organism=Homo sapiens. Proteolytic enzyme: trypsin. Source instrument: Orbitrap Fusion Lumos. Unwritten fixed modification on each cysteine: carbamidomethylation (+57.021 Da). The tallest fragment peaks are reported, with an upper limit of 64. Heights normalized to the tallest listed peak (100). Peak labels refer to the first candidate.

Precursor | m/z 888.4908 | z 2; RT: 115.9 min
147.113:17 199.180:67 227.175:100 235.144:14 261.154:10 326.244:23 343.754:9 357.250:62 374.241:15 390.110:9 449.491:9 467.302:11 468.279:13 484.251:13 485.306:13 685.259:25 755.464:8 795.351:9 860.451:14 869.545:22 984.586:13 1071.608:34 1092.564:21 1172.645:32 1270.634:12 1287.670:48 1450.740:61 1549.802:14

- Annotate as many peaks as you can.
  147.11 y1 | 199.18 a2 | 227.18 b2 | 326.24 b3 | 357.25 y3 | 468.28 y4-NH3 | 485.31 y4 | 869.55 y8 | 984.59 y9 | 1071.61 y10 | 1172.65 y11 | 1270.63 y12-NH3 | 1287.67 y12 | 1450.74 y13 | 1549.80 y14

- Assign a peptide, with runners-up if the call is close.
  LLVYDTSDGTLLQPLK 0.99

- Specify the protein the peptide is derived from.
  Intraflagellar transport protein 122 homolog (IFT122, Q9HBG6), residues 35 to 50.

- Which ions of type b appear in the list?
  b2 and b3.